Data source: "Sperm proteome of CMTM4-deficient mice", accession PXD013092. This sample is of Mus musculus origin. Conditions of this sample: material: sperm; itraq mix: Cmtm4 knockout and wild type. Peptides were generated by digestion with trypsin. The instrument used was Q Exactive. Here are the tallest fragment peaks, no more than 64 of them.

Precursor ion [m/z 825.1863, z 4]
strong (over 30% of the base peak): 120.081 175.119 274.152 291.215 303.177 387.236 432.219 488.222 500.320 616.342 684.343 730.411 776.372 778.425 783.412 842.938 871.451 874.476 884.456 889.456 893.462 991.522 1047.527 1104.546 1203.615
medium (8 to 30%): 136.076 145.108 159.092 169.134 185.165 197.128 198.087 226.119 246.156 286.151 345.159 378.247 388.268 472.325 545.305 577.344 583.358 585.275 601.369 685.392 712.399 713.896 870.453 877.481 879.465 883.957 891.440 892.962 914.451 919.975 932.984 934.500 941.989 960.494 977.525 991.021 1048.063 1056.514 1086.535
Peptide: (itraq4)-ELLTEFGYK(itraq4)GEETPVIVGSALC(cam)ALEQR [99%]
Precursor error: -1.4 ppm; Matched intensity: 72%; Taxon: Mus musculus; Neutral mass: 3296.716 Da
Annotated peaks: 120.081 [immonium F]; 136.076 [immonium Y]; 145.108 [tag ion]; 169.134 [internal PV-CO]; 175.119 [y1]; 197.128 [internal PV]; 246.156 [a1]; 274.152 [b1]; 286.151 [y2-NH3]; 303.177 [y2]; 345.159 [internal ALC(cam)]; 387.236 [b2]; 432.219 [y3]; 472.325 [a3]; 500.320 [b3]; 545.305 [y4]; 583.358 [b4-H2O]; 601.369 [b4]; 616.342 [y5]; 712.399 [b5-H2O]; 713.896 [b10²⁺]; 730.411 [b5]; 776.372 [y6]; 842.938 [b12²⁺]; 871.451 [y7-H2O]; 877.481 [b6]; 884.456 [b13-H2O²⁺]; 889.456 [y7]; 893.462 [b13²⁺]; 932.984 [b14-H2O²⁺]; 934.500 [b7]; 941.989 [b14²⁺]; 960.494 [y8]; 991.522 [b15²⁺]; 1047.527 [y9]; 1048.063 [b16²⁺]; 1086.535 [y10-H2O]; 1104.546 [y10]; 1203.615 [y11]